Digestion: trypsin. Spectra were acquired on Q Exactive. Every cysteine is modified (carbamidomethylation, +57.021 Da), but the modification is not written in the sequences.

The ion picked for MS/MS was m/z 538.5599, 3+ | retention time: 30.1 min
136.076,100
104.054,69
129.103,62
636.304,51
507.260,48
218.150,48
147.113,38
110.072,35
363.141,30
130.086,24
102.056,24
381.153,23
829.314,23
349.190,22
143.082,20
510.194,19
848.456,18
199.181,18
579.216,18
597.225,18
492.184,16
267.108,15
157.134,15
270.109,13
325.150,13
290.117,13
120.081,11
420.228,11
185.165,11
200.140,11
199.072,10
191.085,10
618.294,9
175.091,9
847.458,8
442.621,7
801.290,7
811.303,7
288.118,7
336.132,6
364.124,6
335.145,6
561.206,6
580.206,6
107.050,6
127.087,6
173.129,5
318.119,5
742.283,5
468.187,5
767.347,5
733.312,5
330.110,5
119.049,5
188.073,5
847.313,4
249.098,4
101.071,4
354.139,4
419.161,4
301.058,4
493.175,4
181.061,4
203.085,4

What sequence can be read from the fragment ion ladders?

The 3+ precursor ion, m/z 538.5599, has neutral mass 1612.658 Da.

The y ladder begins at 19.018 (water plus a proton) and is read from the C-terminus:
y1 147.113: +128.095 = K
y2 218.150: +71.037 = A
y3 349.190: +131.040 = M
y4 420.228: +71.038 = A
y5 507.260: +87.032 = S
y6 636.304: +129.044 = E
y7 767.347: +131.043 = M
Delta (MH+ - last y): 846.32 = a gap that this step does not resolve

The b ions, taken from the N-terminus, build up from a proton (1.007):
b(n) 381.153: +380.146 = a gap that this step does not resolve
b(n) 510.194: +129.041 = E
b(n) 597.225: +87.031 = S
b(n) 847.313: +250.088 = a gap that could be S + Y

These steps get as far as [380.146 Da]ES[250.088 Da]MESAMAK, leaving the gaps open.

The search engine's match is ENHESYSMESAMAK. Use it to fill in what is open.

380.146: ENH, 380.144 by calculation
250.088: YS, 250.095 by calculation
Total: 1612.650 Da calculated, 1612.658 Da from the precursor.

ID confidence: very high
What each peak is: a1 102.056 | immonium M 104.054 | immonium H 110.072 | y1-H2O 129.103 | y1-NH3 130.086 | immonium Y 136.076 | y1 147.113 | internal AM-CO 175.091 | y2-H2O 200.140 | internal AM 203.085 | y2 218.150 | internal HE-H2O 249.098 | internal HE 267.108 | internal ESA-H2O 270.109 | internal ESA 288.118 | internal SAM 290.117 | internal HES-H2O 336.132 | y3 349.190 | internal HES 354.139 | b3-H2O 363.141 | b3-NH3 364.124 | b3 381.153 | internal MESA 419.161 | y4 420.228 | internal NHES 468.187 | b4-H2O 492.184 | b4-NH3 493.175 | y5 507.260 | b4 510.194 | b5-H2O 579.216 | b5-NH3 580.206 | b5 597.225 | y6-H2O 618.294 | y6 636.304 | b6-H2O 742.283 | y7 767.347 | b7-H2O 829.314 | b7 847.313